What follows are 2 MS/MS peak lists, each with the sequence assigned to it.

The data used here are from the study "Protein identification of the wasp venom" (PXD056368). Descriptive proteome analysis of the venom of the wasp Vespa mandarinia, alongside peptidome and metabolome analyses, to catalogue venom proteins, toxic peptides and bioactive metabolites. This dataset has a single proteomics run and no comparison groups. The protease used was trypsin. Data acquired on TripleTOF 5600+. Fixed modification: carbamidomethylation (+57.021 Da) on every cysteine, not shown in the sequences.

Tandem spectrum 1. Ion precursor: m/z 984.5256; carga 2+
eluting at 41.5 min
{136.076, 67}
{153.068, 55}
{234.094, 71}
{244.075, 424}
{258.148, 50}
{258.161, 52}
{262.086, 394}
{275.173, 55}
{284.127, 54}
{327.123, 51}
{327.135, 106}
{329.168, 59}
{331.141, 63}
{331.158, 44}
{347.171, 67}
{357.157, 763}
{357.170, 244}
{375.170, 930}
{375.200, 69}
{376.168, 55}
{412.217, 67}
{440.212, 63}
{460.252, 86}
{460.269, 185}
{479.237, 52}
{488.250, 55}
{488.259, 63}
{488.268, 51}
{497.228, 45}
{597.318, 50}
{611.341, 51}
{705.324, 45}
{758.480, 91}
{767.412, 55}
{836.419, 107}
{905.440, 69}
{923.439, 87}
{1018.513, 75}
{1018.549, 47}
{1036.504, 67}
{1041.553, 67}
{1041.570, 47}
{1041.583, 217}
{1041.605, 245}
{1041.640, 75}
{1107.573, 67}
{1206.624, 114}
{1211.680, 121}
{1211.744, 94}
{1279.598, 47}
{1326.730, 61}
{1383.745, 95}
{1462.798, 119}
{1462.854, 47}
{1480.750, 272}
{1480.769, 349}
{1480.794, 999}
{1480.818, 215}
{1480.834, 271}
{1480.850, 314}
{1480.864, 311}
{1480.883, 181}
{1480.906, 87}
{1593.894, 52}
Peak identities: a(2) = 234.094; b(2)-H2O = 244.075; y(2)-NH3 = 258.148; b(2) = 262.086; y(2) = 275.173; int(GPE) = 284.127; a(3) = 347.171; b(3)-H2O = 357.157; b(3) = 375.170; int(PGDGI) = 440.212; b(4) = 488.250; int(PEISIA) = 611.341; y(7) = 758.480; y(10) = 1041.583; y(12) = 1211.680; y(13) = 1326.730; y(14) = 1383.745; y(15)-H2O = 1462.798; y(15) = 1480.794; y(16) = 1593.894
Match: CTLIPGDGIGPEISIAVQK
P(correct): 0.99
Runners-up: none
Calculated monoisotopic mass: 1967.0398 Da | Mass error: -1.6 ppm | Measured neutral mass: 1967.037 Da

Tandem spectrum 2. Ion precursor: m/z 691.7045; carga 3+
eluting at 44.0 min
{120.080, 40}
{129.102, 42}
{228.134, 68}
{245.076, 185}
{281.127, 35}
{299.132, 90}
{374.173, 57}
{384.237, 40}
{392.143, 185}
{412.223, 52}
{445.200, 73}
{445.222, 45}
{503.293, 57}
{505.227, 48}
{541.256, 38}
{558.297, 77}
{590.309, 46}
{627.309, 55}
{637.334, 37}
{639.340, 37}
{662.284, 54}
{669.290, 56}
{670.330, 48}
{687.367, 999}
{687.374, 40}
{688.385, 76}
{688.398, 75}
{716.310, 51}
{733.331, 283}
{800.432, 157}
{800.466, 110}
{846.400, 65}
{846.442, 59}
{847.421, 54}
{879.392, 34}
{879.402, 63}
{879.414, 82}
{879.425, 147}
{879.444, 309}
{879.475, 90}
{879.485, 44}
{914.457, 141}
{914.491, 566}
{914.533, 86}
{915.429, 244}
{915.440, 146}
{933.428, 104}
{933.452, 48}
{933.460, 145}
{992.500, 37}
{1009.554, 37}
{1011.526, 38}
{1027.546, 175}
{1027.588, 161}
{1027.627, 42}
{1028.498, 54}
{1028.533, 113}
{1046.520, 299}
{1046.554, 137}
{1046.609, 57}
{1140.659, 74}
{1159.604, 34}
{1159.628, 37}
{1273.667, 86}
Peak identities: imm. F = 120.080; y(1)-H2O = 129.102; int(IN) = 228.134; int(PSN) = 299.132; int(PFE) = 374.173; y(5) = 590.309; b(11)(2+) = 637.334; b(5) = 662.284; y(6)-NH3 = 670.330; y(6) = 687.367; b(6)-NH3 = 716.310; b(6) = 733.331; y(7) = 800.466; y(8) = 914.491; b(8)-H2O = 915.440; b(8) = 933.452; y(9)-H2O = 1009.554; y(9) = 1027.588; b(9)-H2O = 1028.533; b(9) = 1046.520; y(10) = 1140.659; b(10) = 1159.628; b(11) = 1273.667
Match: KCPFEAISIINLPSNLEK
P(correct): 0.90
Runners-up: none
Calculated monoisotopic mass: 2072.0976 Da | Mass error: -2.9 ppm | Measured neutral mass: 2072.092 Da